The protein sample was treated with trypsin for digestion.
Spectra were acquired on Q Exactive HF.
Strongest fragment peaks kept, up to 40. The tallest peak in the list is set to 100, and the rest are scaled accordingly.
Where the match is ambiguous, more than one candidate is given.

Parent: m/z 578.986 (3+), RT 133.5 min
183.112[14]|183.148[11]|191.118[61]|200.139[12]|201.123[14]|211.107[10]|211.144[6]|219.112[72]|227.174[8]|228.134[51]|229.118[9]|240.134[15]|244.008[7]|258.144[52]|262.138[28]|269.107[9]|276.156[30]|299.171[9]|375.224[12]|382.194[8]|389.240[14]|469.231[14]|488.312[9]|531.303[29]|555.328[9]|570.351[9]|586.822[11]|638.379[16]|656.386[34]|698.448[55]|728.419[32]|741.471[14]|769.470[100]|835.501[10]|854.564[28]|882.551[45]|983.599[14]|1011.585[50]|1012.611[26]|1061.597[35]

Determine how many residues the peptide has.
Residues: 15.

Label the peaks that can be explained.
y(2) at 262.138, y(3) at 375.224, y(4) at 488.312, y(6) at 698.448, y(7) at 835.501, y(9) at 1061.597, y(9)²⁺ at 531.303, b(2) at 219.112, y(10)-H2O²⁺ at 586.822, a(2) at 191.118, internal AVQ at 299.171

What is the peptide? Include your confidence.
FAVQVEPEHPILIDK
Confidence in the match: 0.99

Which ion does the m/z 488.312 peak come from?
It is y(4) at m/z 488.312: the last 4 residues (LIDK), charge 1+.

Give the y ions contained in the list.
y2, y3, y4, y6, y7 and y9.

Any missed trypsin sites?
There are none.